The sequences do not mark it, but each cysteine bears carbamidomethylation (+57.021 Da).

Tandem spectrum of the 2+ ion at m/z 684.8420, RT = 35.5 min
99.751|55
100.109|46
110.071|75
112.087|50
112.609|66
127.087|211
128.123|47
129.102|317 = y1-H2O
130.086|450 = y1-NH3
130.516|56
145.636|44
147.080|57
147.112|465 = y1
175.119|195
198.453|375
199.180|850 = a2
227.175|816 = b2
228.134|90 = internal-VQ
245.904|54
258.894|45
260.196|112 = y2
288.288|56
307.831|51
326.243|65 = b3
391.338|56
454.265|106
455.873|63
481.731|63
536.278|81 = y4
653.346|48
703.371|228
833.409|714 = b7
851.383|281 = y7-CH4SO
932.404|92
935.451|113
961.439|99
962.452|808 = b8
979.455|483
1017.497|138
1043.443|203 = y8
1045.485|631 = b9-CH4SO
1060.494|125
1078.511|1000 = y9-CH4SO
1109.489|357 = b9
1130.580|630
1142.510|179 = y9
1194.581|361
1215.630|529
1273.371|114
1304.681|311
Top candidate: LLVQNQDEM[Oxidation]IK and a sodium ion in place of a proton (+21.982 Da), position not fixed by the fragments (0.90)
Observed mass: 1367.669 Da

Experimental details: The sample was prepared from Schistosoma mansoni. Recorded for this sample: material: esophageal fragment of adult worm; time: adult, 45 days after mouse infection. Digestion protease: trypsin. Acquisition was done on Q Exactive HF.